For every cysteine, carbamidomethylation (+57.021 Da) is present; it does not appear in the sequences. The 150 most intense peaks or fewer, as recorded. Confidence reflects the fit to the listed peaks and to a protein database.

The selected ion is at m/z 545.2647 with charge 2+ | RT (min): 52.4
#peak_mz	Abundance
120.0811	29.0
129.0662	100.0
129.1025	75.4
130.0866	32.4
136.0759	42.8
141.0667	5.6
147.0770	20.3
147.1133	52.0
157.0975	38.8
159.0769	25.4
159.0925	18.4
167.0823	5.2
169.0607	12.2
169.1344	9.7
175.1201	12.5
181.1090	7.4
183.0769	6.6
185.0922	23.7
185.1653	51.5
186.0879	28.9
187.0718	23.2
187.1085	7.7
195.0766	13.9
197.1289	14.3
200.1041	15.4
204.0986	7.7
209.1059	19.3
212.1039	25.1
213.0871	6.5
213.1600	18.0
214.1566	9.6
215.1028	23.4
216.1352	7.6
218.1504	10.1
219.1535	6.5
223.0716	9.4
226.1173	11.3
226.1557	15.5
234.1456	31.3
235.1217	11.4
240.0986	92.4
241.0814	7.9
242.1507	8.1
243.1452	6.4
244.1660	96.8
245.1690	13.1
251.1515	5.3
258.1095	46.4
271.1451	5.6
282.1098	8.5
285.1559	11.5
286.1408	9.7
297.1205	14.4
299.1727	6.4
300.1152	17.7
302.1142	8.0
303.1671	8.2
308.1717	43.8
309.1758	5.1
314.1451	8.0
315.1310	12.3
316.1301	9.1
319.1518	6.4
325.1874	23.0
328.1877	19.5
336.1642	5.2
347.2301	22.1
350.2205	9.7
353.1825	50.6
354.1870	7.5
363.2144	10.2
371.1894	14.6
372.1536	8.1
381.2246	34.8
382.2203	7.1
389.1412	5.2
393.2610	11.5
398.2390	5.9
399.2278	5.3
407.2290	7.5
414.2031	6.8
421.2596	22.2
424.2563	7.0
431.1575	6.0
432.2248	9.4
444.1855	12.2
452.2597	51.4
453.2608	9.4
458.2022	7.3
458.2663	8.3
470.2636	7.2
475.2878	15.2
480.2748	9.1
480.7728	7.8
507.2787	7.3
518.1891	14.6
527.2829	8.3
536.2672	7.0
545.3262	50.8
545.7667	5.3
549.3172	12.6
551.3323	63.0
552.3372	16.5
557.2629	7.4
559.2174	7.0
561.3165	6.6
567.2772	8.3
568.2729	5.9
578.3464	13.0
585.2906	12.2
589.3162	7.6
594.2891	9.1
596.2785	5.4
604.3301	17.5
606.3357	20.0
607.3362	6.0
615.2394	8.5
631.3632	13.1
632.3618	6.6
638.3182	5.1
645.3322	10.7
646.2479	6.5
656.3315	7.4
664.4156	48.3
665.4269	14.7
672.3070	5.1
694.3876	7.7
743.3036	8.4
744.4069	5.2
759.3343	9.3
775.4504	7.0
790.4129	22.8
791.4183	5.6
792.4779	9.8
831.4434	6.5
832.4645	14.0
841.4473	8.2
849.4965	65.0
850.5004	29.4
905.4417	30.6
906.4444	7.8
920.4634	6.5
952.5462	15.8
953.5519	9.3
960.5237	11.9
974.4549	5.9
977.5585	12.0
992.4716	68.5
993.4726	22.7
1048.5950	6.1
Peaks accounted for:
* 147.1133 = y1 +K
* 234.1456 = y2 +S
* 347.2301 = y3 +L
* 475.2878 = y4 +Q
* 604.3301 = y5 +E
* 790.4129 = y6 +W
* 905.4417 = y7 +D
* 992.4716 = y8 +S
* 185.0922 = b2 +PS
* 300.1152 = b3 +D
* 615.2394 = b5 +WE
* 743.3036 = b6 +Q
* 129.1025 = y1-H2O
* 130.0866 = y1-NH3
* 216.1352 = y2-H2O
* 458.2663 = y4-NH3
* 974.4549 = y8-H2O
* 167.0823 = b2-H2O
* 282.1098 = b3-H2O
* 157.0975 = a2
* 536.2672 = precursor-H2O^2
* 159.0925 = Imm-W
* 791.4183 = y6 M+1
* 906.4444 = y7 M+1
* 993.4726 = y8 M+1
Potential peptides:
#1 PSDWEQLSK: 99%
PTMs: none | Formula: C48H72N12O17 | Monoisotopic mass: 1088.5138 Da | Mass error: +0.9 ppm | Share of listed intensity explained: 22% | Bond coverage: 8 of 8 | Protein match: Aspartate aminotransferase (732869, Q1HQC7) | Protein positions: 224-232 | Stretches of unproven order: none

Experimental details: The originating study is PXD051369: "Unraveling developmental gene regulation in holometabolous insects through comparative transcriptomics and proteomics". This one is from Bombyx mori. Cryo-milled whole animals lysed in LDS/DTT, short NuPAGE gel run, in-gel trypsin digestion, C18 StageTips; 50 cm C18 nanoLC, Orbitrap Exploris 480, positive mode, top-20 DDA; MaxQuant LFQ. Conditions of this sample: material: whole animal; time: pupa, day 3 post-pupation; stage: pupa. Digested with trypsin. Instrument: Orbitrap Exploris 480 (fragmentation by HCD).